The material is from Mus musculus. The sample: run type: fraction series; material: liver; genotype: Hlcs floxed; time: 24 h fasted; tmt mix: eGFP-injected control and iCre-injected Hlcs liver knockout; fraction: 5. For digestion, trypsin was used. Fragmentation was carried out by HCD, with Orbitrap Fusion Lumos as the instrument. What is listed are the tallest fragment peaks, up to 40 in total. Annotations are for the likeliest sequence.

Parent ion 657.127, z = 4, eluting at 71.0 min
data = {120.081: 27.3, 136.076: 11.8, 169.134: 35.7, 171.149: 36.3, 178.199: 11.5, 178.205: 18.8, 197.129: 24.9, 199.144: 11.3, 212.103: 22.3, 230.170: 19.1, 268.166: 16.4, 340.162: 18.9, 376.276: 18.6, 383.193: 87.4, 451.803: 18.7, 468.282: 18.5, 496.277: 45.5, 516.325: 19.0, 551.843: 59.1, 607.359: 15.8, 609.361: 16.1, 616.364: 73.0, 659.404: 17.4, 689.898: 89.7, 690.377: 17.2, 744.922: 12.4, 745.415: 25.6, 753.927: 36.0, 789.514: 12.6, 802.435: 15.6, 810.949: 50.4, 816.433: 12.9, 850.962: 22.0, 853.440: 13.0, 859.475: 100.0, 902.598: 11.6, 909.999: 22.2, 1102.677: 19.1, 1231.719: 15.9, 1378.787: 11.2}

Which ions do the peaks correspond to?
immonium F 120.08, internal-VP-CO 169.13, a2 171.15, internal-VP 197.13, b2 199.14, internal-PN 212.10, whole tag 230.17, internal-PVA 268.17, internal-PNQ 340.16, y1 376.28, internal-PVAD 383.19, y6^2+ 451.80, internal-PVADI 496.28, y7^2+ 516.33, y8^2+ 551.84, y9-H2O^2+ 607.36, internal-PVADII 609.36, y9^2+ 616.36, y4-NH3 659.40, y10^2+ 689.90, y11-H2O^2+ 744.92, y11-NH3^2+ 745.42, y11^2+ 753.93, y5 789.51, y12-NH3^2+ 802.44, y12^2+ 810.95, y13-NH3^2+ 850.96, y13^2+ 859.48, y6 902.60, y14^2+ 910.00, y8 1102.68, y9 1231.72, y10 1378.79

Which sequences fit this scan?
VVPVADIITPNQFEAELLSGRK[+229.1629], 99%

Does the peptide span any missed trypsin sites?
1 missed, following R21.